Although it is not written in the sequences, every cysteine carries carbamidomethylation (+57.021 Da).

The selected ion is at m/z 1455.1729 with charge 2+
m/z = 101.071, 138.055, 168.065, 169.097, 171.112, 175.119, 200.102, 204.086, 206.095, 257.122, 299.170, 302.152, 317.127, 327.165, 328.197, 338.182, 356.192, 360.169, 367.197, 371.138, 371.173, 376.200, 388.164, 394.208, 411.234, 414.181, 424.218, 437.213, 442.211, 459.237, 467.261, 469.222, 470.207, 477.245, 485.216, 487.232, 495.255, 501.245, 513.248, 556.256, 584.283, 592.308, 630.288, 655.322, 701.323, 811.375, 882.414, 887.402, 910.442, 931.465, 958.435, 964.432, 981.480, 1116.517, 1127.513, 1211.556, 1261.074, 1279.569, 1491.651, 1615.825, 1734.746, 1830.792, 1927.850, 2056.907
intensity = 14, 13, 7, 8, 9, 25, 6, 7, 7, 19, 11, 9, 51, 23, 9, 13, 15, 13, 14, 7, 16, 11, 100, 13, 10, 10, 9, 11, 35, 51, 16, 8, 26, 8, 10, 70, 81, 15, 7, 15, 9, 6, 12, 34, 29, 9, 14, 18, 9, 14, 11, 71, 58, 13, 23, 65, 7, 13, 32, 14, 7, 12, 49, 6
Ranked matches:
1) MGQAVPAPTGAPPGGQPDYSAAWAEYYR as its M+1 isotope (prob. 0.90)
Chemical formula: C131H186N34O40S | Theoretical neutral mass: 2907.3286 Da | Bonds covered: 18 of 27 | Species: Homo sapiens
Fragment matches: 175.119 -> y1, 338.182 -> y2, 501.245 -> y3, 630.288 -> y4, 701.323 -> y5, 887.402 -> y6, 958.435 -> y7, 1116.517 -> y9, 1279.569 -> y10, 1491.651 -> y12, 1830.792 -> y16, 1927.850 -> y17, 964.432 -> y17++, 1127.513 -> y21++, 1211.556 -> y23++, 317.127 -> b3, 388.164 -> b4, 487.232 -> b5, 584.283 -> b6, 655.322 -> b7, 910.442 -> b10, 981.480 -> b11, 371.138 -> b4-NH3, 469.222 -> b5-H2O, 470.207 -> b5-NH3, 360.169 -> a4, 459.237 -> a5, 169.097 -> internal PA, 171.112 -> internal AV, 200.102 -> internal QA, 257.122 -> internal GQA, 299.170 -> internal QAV, 327.165 -> internal APTG, 356.192 -> internal GQAV, 367.197 -> internal PAPT, 424.218 -> internal PAPTG, 437.213 -> internal PPGGQ, 495.255 -> internal PAPTGA, 101.071 -> immonium Q

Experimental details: Sample species: Homo sapiens. The sample: method: strong cation exchange fractionation; extract: strong cation exchange peptide fraction; fraction: SCX fraction 4. The proteins had been digested by trypsin. The peptide ions were fragmented by HCD.